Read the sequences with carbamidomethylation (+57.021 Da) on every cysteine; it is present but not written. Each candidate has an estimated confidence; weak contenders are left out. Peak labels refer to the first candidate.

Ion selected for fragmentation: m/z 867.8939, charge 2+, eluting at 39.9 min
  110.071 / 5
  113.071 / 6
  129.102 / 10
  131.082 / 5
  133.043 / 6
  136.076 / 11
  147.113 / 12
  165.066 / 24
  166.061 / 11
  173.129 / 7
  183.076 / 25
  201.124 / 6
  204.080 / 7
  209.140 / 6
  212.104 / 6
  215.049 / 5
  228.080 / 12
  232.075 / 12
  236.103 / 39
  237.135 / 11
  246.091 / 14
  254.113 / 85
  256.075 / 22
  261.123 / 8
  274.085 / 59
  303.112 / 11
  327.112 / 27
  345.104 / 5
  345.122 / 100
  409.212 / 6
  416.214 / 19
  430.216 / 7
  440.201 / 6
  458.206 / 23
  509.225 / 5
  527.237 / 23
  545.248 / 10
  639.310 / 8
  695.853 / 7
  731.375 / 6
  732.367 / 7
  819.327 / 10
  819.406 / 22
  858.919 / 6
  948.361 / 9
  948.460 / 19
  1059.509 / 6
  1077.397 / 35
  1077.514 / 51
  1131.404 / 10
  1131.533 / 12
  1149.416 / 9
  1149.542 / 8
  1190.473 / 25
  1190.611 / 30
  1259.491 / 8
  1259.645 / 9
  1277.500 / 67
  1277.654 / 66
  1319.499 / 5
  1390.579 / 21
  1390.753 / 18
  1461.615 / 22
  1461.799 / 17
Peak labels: 147.113 y1, 416.214 y4, 274.085 b2, 345.122 b3, 458.206 b4, 129.102 y1-H2O, 256.075 b2-H2O, 327.112 b3-H2O, 440.201 b4-H2O, 246.091 a2, 133.043 Imm-C(cam)
Best candidate: (ac)-ACALSIEESCRPGDK (confidence 90%)
Elemental formula: C69H115N21O27S2 | Theoretical neutral mass: 1733.7713 Da | Mass error: +1.1 ppm | Protein match: Succinate dehydrogenase [ubiquinone] flavoprotein subunit, mitochondrial (SDHA, P31040) | Species: Homo sapiens | Order not fixed by the main ion series: A1-C2, S5-R11, P12-D14

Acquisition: Sample species: Homo sapiens. The sample: clinical group: histologically normal; time: adult; material: adrenal gland; extract: SDS-PAGE gel protein fractionation; method: gel fractionation, LTQ Orbitrap Elite; fraction: 12. Peptides were generated by digestion with trypsin. The experiment used HCD for fragmentation.